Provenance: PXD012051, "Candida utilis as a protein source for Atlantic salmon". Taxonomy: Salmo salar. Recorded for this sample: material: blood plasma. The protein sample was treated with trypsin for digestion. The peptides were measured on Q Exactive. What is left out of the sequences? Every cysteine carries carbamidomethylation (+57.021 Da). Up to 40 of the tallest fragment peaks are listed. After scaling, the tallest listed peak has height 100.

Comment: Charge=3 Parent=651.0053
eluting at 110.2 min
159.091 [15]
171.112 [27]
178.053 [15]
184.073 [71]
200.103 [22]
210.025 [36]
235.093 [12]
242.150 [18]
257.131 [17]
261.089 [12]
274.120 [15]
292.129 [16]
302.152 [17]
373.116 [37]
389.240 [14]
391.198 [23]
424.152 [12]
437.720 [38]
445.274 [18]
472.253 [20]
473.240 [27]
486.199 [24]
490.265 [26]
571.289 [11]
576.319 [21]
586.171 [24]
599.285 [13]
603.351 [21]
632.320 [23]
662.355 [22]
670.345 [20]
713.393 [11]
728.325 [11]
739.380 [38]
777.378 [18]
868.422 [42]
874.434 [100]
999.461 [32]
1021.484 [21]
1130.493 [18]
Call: QYVVLQAQFPDCLLEK [0.99]
Calculated mass: 1949.9921 Da
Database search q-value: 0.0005
Assignments: 274.120: b2-18 | 292.129: b2 | 373.116: internal PDC | 389.240: y3 | 391.198: b3 | 437.720: y7^2 | 472.253: b4-18 | 473.240: b4-17 | 486.199: internal PDCL | 490.265: b4 | 599.285: internal PDCLL | 603.351: b5 | 662.355: y5 | 713.393: b6-18 | 728.325: internal PDCLLE | 777.378: y6 | 874.434: y7